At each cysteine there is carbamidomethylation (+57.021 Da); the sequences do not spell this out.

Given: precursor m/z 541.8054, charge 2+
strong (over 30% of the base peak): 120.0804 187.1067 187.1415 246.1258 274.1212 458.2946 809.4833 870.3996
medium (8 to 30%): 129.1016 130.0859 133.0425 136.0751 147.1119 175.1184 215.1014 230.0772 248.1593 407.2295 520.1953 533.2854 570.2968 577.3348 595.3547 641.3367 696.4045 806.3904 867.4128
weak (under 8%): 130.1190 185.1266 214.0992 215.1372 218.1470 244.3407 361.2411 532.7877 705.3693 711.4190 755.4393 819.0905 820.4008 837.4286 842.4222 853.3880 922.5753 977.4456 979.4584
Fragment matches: 129.10 y1-H2O, 130.09 y1-NH3, 133.04 a1, 147.11 y1, 187.14 IT-CO internal, 215.14 IT internal, 246.13 a2, 248.16 y2, 274.12 b2, 361.24 y3, 458.29 y4, 533.29 prec-NH3^2+, 577.33 y5-H2O, 595.35 y5, 696.40 y6, 809.48 y7, 922.58 y8
Candidate: CLITHPLTK, high, 99%
Mods: only the fixed ones | Mass error: +0.8 ppm | Matched intensity: 53% | Cleavages seen: 8 of 8 | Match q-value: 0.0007 | Protein match: U6 snRNA-specific terminal uridylyltransferase (usip-1, Q23652) | Location: 214-222 | Neutral mass: 1081.596 Da

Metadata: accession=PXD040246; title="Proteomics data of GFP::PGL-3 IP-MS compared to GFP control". The sample analysed here came from Caenorhabditis elegans. Conditions of this sample: material: embryos; treatment: heat stress (26 °C); extract: GFP-Trap immunoprecipitation. The peptides come from proteins digested with trypsin. How were the spectra acquired? On Orbitrap Exploris 480, using HCD.